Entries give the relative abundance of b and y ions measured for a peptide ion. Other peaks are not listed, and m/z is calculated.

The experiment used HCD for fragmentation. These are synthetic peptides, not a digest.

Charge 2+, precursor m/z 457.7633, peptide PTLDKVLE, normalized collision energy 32
(148.060 85) (y1);
(199.108 100) (b2);
(261.145 90) (y2);
(312.192 14) (b3);
(327.695 13) (b6(2+));
(360.213 6) (y3);
(384.237 28) (b7(2+));
(427.219 58) (b4);
(488.308 28) (y4);
(555.314 66) (b5);
(603.335 51) (y5);
(654.382 55) (b6);
(716.419 73) (y6);
(767.466 13) (b7);
(817.467 81) (y7)

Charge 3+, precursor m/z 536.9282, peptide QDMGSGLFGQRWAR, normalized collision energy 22
(244.093 11) (b2);
(375.133 3) (b3);
(387.212 9) (y6(2+));
(460.746 17) (y7(2+));
(517.288 9) (y8(2+));
(545.799 60) (y9(2+));
(589.315 37) (y10(2+));
(617.826 100) (y11(2+));
(683.346 40) (y12(2+));
(740.859 14) (y13(2+))

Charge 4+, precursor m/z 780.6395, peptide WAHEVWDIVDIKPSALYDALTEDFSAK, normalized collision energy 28
(147.113 4) (y1);
(218.150 5) (y2);
(305.182 8) (y3);
(395.183 4) (b3);
(399.187 7) (y7(2+));
(452.250 10) (y4);
(455.729 5) (y8(2+));
(462.704 6) (b7(2+));
(519.246 13) (b8(2+));
(524.225 5) (b4);
(567.277 15) (y5);
(568.780 6) (b9(2+));
(623.294 11) (b5);
(626.293 9) (b10(2+));
(630.293 1) (y11(2+));
(682.835 2) (b11(2+));
(696.320 36) (y6);
(713.690 3) (b18(3+));
(737.369 2) (b19(3+));
(746.883 2) (b12(2+));
(775.063 1) (b20(3+));
(797.368 100) (y7);
(808.746 6) (b21(3+));
(809.373 4) (b6);
(814.396 1) (y15(2+));
(838.925 1) (b14(2+));
(874.444 15) (b15(2+));
(910.452 29) (y8);
(924.400 14) (b7);
(930.986 28) (b16(2+));
(934.986 1) (y17(2+));
(981.489 11) (y9);
(992.499 3) (y18(2+));
(1012.517 4) (b17(2+));
(1037.484 19) (b8);
(1042.033 1) (y19(2+));
(1070.031 17) (b18(2+));
(1096.516 12) (y10);
(1105.549 17) (b19(2+));
(1136.552 9) (b9);
(1251.579 8) (b10);
(1259.579 3) (y11);
(1364.663 14) (b11);
(1492.758 1) (b12)

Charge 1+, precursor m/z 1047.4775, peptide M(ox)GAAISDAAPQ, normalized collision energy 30
(147.076 7) (y1);
(205.064 16) (b2);
(244.129 100) (y2);
(276.101 35) (b3);
(315.166 7) (y3);
(347.138 78) (b4);
(460.222 31) (b5);
(547.254 10) (b6);
(662.281 13) (b7);
(733.319 32) (b8);
(804.356 24) (b9)

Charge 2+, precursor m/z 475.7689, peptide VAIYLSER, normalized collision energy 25
(171.113 42) (b2);
(175.119 3) (y1);
(284.197 18) (b3);
(304.162 2) (y2);
(334.174 3) (y5(2+));
(390.716 15) (y6(2+));
(391.194 19) (y3);
(447.260 5) (b4);
(504.278 51) (y4);
(667.341 100) (y5);
(780.425 69) (y6);
(851.462 26) (y7)

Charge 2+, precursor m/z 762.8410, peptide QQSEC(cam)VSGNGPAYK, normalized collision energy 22
(147.113 18) (y1);
(257.124 27) (b2);
(310.176 9) (y2);
(473.199 8) (b4);
(478.266 8) (y4);
(535.287 21) (y5);
(633.230 7) (b5);
(634.782 9) (y12(2+));
(649.330 7) (y6);
(706.352 32) (y7);
(732.298 5) (b6);
(793.384 100) (y8);
(892.452 37) (y9);
(1052.483 39) (y10);
(1181.526 17) (y11);
(1268.558 47) (y12)

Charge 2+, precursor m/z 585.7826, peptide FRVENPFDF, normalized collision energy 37
(166.086 19) (y1);
(281.113 9) (y2);
(304.177 4) (b2);
(323.669 3) (b5(2+));
(372.195 2) (b6(2+));
(403.245 2) (b3);
(525.234 2) (y4);
(532.288 17) (b4);
(646.331 100) (b5);
(743.383 2) (b6);
(890.452 7) (b7);
(1005.479 13) (b8)

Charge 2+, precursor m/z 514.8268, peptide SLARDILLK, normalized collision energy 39
(147.113 58) (y1);
(201.123 9) (b2);
(260.197 25) (y2);
(272.148 6) (b5(2+));
(373.281 3) (y3);
(428.262 10) (b4);
(471.311 8) (y8(2+));
(486.365 3) (y4);
(543.289 58) (b5);
(656.373 82) (b6);
(769.457 100) (b7);
(828.530 7) (y7);
(882.541 19) (b8)

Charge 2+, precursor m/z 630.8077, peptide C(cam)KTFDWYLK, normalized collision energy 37
(147.113 100) (y1);
(260.197 87) (y2);
(289.133 66) (b2);
(326.642 1) (b5(2+));
(390.181 30) (b3);
(419.681 6) (b6(2+));
(423.260 53) (y3);
(537.249 7) (b4);
(550.792 5) (y8(2+));
(609.340 56) (y4);
(652.276 25) (b5);
(724.366 24) (y5);
(838.355 24) (b6);
(871.435 30) (y6);
(972.483 66) (y7);
(1001.419 9) (b7);
(1100.578 5) (y8);
(1114.503 2) (b8)

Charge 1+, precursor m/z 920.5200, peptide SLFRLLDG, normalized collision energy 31
(201.123 6) (b2);
(348.192 4) (b3);
(504.293 18) (b4);
(573.336 2) (y5);
(617.377 5) (b5);
(720.404 2) (y6);
(730.461 4) (b6);
(845.488 100) (b7)

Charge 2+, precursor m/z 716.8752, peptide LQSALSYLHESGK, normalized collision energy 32
(147.113 22) (y1);
(204.134 7) (y2);
(242.150 80) (b2);
(291.166 21) (y3);
(329.182 21) (b3);
(400.219 11) (b4);
(417.211 2) (y7(2+));
(420.209 19) (y4);
(460.727 3) (y8(2+));
(513.303 3) (b5);
(517.269 4) (y9(2+));
(552.788 2) (y10(2+));
(557.268 54) (y5);
(596.304 9) (y11(2+));
(660.333 6) (y12(2+));
(670.352 26) (y6);
(833.415 23) (y7);
(920.447 63) (y8);
(1013.541 2) (b9);
(1033.531 34) (y9);
(1104.568 23) (y10);
(1142.584 3) (b10);
(1191.600 100) (y11);
(1319.659 1) (y12)

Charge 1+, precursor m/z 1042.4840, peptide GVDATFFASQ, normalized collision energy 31
(147.076 32) (y1);
(157.097 12) (b2);
(234.108 100) (y2);
(272.124 50) (b3);
(305.146 30) (y3);
(343.161 40) (b4);
(444.209 37) (b5);
(452.214 50) (y4);
(591.277 33) (b6);
(599.282 33) (y5);
(738.346 19) (b7)

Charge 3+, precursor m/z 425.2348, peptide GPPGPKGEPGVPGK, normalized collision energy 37
(147.113 18) (y1);
(155.081 42) (b2);
(204.134 38) (y2);
(252.134 3) (b3);
(277.668 4) (y6(2+));
(301.187 100) (y3);
(309.156 2) (b4);
(360.687 2) (b8(2+));
(400.255 2) (y4);
(457.277 2) (y5);
(483.274 1) (y10(2+));
(511.785 2) (y11(2+));
(534.303 2) (b6);
(554.330 8) (y6);
(560.311 2) (y12(2+));
(720.367 12) (b8);
(740.394 2) (y8);
(868.489 1) (y9);
(874.442 2) (b10)